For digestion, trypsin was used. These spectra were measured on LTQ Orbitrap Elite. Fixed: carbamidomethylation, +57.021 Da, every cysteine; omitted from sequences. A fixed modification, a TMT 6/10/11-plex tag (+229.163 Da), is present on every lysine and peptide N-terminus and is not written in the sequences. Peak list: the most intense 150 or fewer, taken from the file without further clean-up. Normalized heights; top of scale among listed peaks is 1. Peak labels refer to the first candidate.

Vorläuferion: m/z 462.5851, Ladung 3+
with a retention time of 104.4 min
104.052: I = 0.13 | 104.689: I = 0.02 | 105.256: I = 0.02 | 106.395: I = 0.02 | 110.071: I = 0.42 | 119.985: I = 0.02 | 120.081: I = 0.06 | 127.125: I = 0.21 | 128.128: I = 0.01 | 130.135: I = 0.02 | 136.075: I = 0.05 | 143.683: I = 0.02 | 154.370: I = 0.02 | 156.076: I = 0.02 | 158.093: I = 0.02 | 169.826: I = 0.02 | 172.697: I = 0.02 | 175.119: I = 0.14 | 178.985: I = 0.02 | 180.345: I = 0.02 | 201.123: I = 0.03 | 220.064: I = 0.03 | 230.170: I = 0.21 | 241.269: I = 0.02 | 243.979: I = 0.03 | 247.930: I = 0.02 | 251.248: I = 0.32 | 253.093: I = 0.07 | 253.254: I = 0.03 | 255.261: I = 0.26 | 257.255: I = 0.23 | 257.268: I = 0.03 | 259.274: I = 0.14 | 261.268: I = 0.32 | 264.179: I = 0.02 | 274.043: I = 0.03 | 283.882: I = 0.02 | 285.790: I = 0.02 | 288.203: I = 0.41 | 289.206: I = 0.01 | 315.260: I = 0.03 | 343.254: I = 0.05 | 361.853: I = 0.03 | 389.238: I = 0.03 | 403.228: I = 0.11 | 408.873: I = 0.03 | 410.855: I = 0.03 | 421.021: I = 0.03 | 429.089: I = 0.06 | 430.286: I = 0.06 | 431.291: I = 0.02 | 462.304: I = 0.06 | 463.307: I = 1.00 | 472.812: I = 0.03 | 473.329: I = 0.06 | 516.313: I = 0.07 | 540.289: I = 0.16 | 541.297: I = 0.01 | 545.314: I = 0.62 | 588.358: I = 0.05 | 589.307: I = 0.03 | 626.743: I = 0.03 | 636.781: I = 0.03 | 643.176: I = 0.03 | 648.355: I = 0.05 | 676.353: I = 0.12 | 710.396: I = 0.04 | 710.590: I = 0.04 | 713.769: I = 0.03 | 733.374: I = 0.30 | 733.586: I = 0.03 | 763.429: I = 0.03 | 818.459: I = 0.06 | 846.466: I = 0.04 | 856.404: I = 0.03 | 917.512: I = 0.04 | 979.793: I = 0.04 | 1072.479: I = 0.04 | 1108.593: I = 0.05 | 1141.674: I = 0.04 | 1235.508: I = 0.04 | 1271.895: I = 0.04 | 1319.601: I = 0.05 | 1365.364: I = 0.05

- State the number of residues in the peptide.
  Its length is 10 residues.

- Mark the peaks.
  104.052 is immonium M, 110.071 is immonium H, 127.125 is tag reporter, 128.128 is tag reporter, 130.135 is tag reporter, 158.093 is y1-NH3, 175.119 is y1, 230.170 is tag ion, 253.093 is internal HD, 288.203 is y2, 289.206 is y2 isotope, 315.260 is a1, 343.254 is b1, 403.228 is y3, 430.286 is b2, 431.291 is b2 isotope, 540.289 is y4, 541.297 is y4 isotope, 545.314 is b3, 648.355 is a4, 676.353 is b4, 710.396 is y6, 733.374 is b5, 818.459 is a6, 846.466 is b6

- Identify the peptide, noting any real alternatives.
  ISDMGLHDLR
Confidence in the match: near certain

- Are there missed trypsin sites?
  No missed sites.

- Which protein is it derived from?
  ABC-type glutathione-S-conjugate transporter (MGAL_10B069087, A0A8B6BQI9), residues 1384 to 1393.

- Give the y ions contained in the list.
  y1, y2, y3, y4 and y6.